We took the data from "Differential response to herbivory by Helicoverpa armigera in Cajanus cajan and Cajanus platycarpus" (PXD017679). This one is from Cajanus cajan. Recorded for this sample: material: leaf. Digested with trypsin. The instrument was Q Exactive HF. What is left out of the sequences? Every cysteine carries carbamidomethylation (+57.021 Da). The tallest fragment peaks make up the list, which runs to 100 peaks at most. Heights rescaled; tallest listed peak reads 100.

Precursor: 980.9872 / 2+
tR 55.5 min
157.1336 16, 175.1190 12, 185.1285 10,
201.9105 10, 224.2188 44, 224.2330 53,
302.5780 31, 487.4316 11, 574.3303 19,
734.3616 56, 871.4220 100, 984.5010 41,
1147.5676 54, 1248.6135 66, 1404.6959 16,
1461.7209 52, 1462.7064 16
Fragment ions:
- y1 +R, 175.1190
- y6, 574.3303
- y7 +C, 734.3616
- y8 +H, 871.4220
- y9 +I, 984.5010
- y10 +Y, 1147.5676
- y11 +T, 1248.6135
- y13 +GV, 1404.6959
- y14 +G, 1461.7209
- b2 +AI, 185.1285
- a2, 157.1336
Proposed sequence: AINSNGGVTYIHCTAGLGR
Est. probability: 0.99
Calculated monoisotopic mass: 1959.9585 Da
Error: +0.7 ppm
Explained intensity: 73%
Bonds covered: 10 of 18
Protein match: Dual specificity protein phosphatase 4 (KK1_023066, A0A151T0U4)
Residues: 138-156
Order not shown by the fragments: A1-I2, N3-N5, G7-V8, T14-G18